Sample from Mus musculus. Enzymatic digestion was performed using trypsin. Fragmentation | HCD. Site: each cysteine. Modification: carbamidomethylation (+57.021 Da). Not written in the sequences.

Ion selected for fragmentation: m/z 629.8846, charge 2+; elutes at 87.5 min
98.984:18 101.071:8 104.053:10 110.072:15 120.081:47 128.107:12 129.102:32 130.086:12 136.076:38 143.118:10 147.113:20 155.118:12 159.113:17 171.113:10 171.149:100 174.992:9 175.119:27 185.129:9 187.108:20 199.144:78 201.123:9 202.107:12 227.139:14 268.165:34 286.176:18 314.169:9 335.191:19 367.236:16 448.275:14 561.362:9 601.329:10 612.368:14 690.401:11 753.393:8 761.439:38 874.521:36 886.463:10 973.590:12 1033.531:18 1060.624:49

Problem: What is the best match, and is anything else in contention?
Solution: VVSVIAELLSTK (confidence 99%)

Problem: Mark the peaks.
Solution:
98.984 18 ?
101.071 8 ?
104.053 10 ?
110.072 15 ?
120.081 47 ?
128.107 12 ?
129.102 32 y1-H2O
130.086 12 y1-NH3
136.076 38 ?
143.118 10 ?
147.113 20 y1
155.118 12 ?
159.113 17 internal-VS-CO
171.113 10 ?
171.149 100 a2
174.992 9 ?
175.119 27 ?
185.129 9 internal-IA
187.108 20 internal-VS
199.144 78 b2
201.123 9 internal-LS
202.107 12 ?
227.139 14 ?
268.165 34 b3-H2O
286.176 18 b3
314.169 9 internal-IAE
335.191 19 y3
367.236 16 b4-H2O
448.275 14 y4
561.362 9 y5
601.329 10 ?
612.368 14 ?
690.401 11 y6
753.393 8 ?
761.439 38 y7
874.521 36 y8
886.463 10 ?
973.590 12 y9
1033.531 18 ?
1060.624 49 y10

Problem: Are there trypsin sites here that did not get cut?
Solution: Count: 0.

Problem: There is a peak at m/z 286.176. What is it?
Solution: What appears at m/z 286.176 is b3, namely the first 3 residues (VVS), charge 1+.

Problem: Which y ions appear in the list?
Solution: y1, y3, y4, y5, y6, y7, y8, y9 and y10.